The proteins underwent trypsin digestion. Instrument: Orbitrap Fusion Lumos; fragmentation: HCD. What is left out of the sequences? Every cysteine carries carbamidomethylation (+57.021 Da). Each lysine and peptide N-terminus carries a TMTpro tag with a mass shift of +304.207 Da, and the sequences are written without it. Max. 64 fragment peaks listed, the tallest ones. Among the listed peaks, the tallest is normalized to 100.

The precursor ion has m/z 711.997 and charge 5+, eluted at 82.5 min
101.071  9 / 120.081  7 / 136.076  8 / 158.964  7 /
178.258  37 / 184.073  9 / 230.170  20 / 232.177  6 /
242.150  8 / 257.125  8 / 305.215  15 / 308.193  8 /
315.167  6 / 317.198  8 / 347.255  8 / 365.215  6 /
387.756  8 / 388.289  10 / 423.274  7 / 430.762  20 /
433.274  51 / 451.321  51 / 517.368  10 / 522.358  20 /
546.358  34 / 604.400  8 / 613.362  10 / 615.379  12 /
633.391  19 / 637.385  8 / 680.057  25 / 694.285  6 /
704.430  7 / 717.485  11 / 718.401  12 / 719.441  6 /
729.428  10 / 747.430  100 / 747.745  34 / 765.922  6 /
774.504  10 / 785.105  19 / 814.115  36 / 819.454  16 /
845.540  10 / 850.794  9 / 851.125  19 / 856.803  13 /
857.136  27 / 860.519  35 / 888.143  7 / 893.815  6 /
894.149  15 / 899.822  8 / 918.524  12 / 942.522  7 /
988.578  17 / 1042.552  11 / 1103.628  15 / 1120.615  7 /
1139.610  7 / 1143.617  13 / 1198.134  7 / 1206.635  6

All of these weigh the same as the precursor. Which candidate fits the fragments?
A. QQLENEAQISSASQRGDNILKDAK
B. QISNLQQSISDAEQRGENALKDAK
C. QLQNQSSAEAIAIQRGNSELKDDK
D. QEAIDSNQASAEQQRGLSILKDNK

QISNLQQSISDAEQRGENALKDAK, option B. b and y ions with a match: 5 for A, 16 for B, 3 for C and 2 for D.

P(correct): 99%
Peak assignments: 451.32 (y1), 522.36 (y2), 637.39 (y3), 613.36 (y11^3), 680.06 (y13^3), 718.40 (y14^3), 1120.62 (y15^2), 785.11 (y16^3), 814.12 (y17^3), 856.80 (y18^3), 433.27 (b1), 546.36 (b2), 633.39 (b3), 747.43 (b4), 860.52 (b5), 988.58 (b6), 615.38 (b3-H2O), 729.43 (b4-H2O), 719.44 (a4), 242.15 (LQ internal), 257.13 (QQ internal), 315.17 (ISN internal), 101.07 (immonium Q), 305.22 (intact tag), 857.14 (y18^3 iso1)